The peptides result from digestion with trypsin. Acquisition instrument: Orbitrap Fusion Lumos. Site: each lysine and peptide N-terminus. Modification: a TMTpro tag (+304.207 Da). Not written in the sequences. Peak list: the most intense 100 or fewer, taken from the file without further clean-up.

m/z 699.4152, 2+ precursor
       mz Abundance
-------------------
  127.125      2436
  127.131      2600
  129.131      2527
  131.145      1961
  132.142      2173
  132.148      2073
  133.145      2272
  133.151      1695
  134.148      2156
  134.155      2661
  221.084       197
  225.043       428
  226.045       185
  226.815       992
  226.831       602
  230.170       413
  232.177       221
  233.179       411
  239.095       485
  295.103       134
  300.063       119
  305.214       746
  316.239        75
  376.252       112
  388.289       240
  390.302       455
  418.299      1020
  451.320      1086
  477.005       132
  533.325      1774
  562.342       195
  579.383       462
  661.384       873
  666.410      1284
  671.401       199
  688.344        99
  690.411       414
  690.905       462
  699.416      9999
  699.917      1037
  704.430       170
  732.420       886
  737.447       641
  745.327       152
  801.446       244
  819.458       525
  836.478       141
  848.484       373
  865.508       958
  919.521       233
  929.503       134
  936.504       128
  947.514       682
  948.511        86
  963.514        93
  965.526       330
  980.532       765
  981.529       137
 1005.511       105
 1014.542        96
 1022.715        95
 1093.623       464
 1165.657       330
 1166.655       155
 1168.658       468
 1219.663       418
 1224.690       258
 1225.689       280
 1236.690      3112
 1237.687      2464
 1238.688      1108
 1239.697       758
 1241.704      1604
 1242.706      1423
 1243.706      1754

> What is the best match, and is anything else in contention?
1) LDQASQK - 99%

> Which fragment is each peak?
127.125 [tag reporter]; 127.131 [tag reporter]; 129.131 [tag reporter]; 131.145 [tag reporter]; 132.142 [tag reporter]; 132.148 [tag reporter]; 133.145 [tag reporter]; 133.151 [tag reporter]; 134.148 [tag reporter]; 134.155 [tag reporter]; 305.214 [intact tag]; 390.302 [a1]; 418.299 [b1]; 451.320 [y1]; 533.325 [b2]; 579.383 [y2]; 661.384 [b3]; 666.410 [y3]; 690.411 [p-H2O++]; 690.905 [p-NH3++]; 699.416 [p++]; 699.917 [p++ iso1]; 704.430 [a4]; 732.420 [b4]; 737.447 [y4]; 801.446 [b5-H2O]; 819.458 [b5]; 848.484 [y5-NH3]; 865.508 [y5]; 919.521 [a6]; 929.503 [b6-H2O]; 947.514 [b6]; 948.511 [b6 iso1]; 963.514 [y6-NH3]; 980.532 [y6]; 981.529 [y6 iso1]

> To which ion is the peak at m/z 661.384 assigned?
Assignment for m/z 661.384: b3, i.e. the first 3 residues (LDQ), charge 1+.

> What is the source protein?
Methyl-accepting transducer domain-containing protein (AZI85_11530, A0A150WCF4), residues 443 to 449 (other genes whose proteins hold it: 2).

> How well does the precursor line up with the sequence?
Against the calculated m/z of 699.4158, the error is -0.9 ppm.

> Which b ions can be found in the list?
b1, b2, b3, b4, b5 and b6.